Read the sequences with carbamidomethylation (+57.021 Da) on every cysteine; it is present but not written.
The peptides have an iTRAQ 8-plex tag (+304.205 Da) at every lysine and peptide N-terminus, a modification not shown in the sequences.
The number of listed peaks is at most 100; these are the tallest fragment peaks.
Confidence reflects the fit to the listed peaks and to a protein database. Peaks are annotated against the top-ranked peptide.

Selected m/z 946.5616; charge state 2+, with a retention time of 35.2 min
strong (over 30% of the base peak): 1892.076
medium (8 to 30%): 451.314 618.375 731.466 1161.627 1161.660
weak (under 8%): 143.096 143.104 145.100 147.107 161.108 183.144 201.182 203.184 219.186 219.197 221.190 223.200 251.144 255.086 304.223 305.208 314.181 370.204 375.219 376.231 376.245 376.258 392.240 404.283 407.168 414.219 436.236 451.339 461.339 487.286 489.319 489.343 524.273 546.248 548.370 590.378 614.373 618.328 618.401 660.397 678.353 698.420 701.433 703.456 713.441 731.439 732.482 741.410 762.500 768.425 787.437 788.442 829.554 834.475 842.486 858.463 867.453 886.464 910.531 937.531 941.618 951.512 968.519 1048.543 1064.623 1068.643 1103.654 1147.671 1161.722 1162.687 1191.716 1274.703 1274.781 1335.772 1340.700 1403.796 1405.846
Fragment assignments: b1 at 376.245, y1 at 451.314, a2 at 461.339, b2 at 489.343, a3 at 590.378, y2 at 614.373, b3 at 618.375, b4-H2O at 713.441, b4 at 731.466, y4 at 788.442, p-H2O(2+) at 937.531, y5 at 951.512, y7 at 1161.660, b8 at 1191.716, y9 at 1403.796
Likeliest peptide: ALELPLYSSYK
Confidence: 99%
Molecular formula: C75[13C]14H142N18[15N]2O24 | Monoisotopic mass: 1891.0916 Da | Precursor mass error: +9.0 ppm | Bonds covered: 9 of 10 | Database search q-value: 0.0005 | Observed mass: 1891.109 Da | Stretches of unproven order: P5-L6

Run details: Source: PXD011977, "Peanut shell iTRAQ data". The material is from Arachis hypogaea. Proteins were digested with trypsin. The spectra were recorded on TripleTOF 5600.